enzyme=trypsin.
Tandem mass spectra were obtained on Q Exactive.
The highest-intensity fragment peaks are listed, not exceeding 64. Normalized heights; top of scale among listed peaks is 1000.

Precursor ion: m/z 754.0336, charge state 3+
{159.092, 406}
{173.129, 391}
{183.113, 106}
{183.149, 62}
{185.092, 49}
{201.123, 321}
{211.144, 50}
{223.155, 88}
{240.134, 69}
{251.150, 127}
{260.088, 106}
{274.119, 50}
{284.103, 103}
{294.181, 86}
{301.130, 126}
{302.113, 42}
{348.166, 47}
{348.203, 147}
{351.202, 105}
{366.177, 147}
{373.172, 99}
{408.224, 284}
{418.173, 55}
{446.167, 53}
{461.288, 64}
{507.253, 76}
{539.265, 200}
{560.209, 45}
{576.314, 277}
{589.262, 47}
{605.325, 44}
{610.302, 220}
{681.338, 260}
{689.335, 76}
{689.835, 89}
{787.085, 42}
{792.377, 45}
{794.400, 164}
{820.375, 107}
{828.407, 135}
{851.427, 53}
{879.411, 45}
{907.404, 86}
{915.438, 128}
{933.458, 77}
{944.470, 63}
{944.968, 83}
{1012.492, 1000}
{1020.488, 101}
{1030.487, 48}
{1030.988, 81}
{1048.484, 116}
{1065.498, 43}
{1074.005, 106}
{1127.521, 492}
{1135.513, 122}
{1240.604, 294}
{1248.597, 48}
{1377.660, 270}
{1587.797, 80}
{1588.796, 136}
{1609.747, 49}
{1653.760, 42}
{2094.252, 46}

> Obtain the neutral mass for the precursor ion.
The m/z less the proton mass (1.00728), all multiplied by 3, is 2259.079 Da.

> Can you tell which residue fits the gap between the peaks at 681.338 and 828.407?
The spacing comes out at 147.069. That corresponds to phenylalanine (F), residue mass 147.068.

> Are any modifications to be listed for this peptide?
Nope.

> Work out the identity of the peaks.
W immonium 159.092
a2 173.129
b2-H2O 183.113
PL-CO internal 183.149
PS internal 185.092
b2 201.123
PL internal 211.144
LH-CO internal 223.155
b3-H2O 240.134
LH internal 251.150
SGD internal 260.088
DW-CO internal 274.119
y2 294.181
WN internal 301.130
DW internal 302.113
PLH internal 348.203
y3 351.202
HID internal 366.177
b4 373.172
y4 408.224
SGDW internal 446.167
PLHI internal 461.288
y5 539.265
PLHID internal 576.314
y6 610.302
y7 681.338
y13^2 689.335
y13^2 M+1 689.835
y15^2 794.400
y8 828.407
y16^2 851.427
y9 915.438
y17^2 944.470
y17^2 M+1 944.968
y10 1012.492
b9 1020.488
y19^2 1030.487
y19^2 M+1 1030.988
b20-H2O^2 1048.484
y20-NH3^2 1065.498
y20^2 1074.005
y11 1127.521
y12 1240.604
b11 1248.597
y13 1377.660
y15 1587.797
y15 M+1 1588.796

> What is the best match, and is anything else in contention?
LSGDWNPLHIDPSFAAMGGFK
Confidence: almost certain

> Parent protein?
Peroxisomal multifunctional enzyme type 2 (hsd17b4, A0A8C4I4R0), residues 505 to 525.

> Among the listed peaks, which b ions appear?
b2, b4, b9 and b11.

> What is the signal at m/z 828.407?
The ion y8 gives the peak at m/z 828.407; it corresponds to the last 8 residues (FAAMGGFK), charge 1+.